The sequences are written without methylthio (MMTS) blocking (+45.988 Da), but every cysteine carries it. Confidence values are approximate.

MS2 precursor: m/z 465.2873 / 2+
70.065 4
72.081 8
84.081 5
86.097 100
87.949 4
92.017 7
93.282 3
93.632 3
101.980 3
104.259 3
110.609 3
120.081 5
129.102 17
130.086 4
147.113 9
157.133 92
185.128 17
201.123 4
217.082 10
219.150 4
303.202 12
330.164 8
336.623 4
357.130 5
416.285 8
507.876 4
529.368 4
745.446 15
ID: ALSEIIGVK - 99%
Precursor mass error: +0.8 ppm
Explained intensity: 86%
Observed mass: 928.560 Da
Peaks accounted for:
70.065 4 ?
72.081 8 imm. V
84.081 5 imm. K-NH3
86.097 100 imm. L/I
87.949 4 ?
92.017 7 ?
93.282 3 ?
93.632 3 ?
101.980 3 ?
104.259 3 ?
110.609 3 ?
120.081 5 ?
129.102 17 y1-H2O
130.086 4 y1-NH3
147.113 9 y1
157.133 92 a2
185.128 17 b2
201.123 4 internal-LS
217.082 10 internal-SE
219.150 4 ?
303.202 12 y3
330.164 8 internal-LSE
336.623 4 ?
357.130 5 ?
416.285 8 y4
507.876 4 ?
529.368 4 y5
745.446 15 y7

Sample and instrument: Derived from Diaphorina citri. Proteins were digested with trypsin. MS used: Q Exactive.